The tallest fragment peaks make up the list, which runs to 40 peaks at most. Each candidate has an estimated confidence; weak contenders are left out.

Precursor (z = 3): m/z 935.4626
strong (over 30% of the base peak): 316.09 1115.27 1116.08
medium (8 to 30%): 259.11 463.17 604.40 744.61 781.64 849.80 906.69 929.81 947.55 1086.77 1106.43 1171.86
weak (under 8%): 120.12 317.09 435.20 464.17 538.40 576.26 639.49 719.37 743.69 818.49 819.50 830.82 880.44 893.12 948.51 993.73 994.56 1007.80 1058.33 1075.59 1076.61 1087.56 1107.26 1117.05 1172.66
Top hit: [Formyl]-VMGFIGGTSDRPAPISDKEVDAIMNR
Match probability: 90%
Close rivals: -
Calculated monoisotopic mass: 2803.3633 Da; Intensity explained: 75%; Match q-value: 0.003; Observed mass: 2803.366 Da
Ion assignments: {"604.40": "y5", "719.37": "y6", "818.49": "y7", "947.55": "y8", "1075.59": "y9", "538.40": "y9(2+)", "639.49": "y11(2+)", "744.61": "y13(2+)", "906.69": "y16(2+)", "1007.80": "y18(2+)", "1058.33": "y19(2+)", "1086.77": "y20(2+)", "1115.27": "y21(2+)", "1171.86": "y22(2+)", "781.64": "y22(3+)", "849.80": "y24(3+)", "259.11": "b2", "316.09": "b3", "463.17": "b4", "576.26": "b5", "435.20": "a4", "1106.43": "y21-H2O(2+) or y21-NH3(2+)", "120.12": "immonium F", "464.17": "b4 13C", "948.51": "y8 13C", "1076.61": "y9 13C"}

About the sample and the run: The protein sample was treated with trypsin for digestion. Mass spectrometer: Orbitrap Fusion. Fragmentation method: HCD. Fragments were measured at unit resolution, so match them within 0.5 m/z.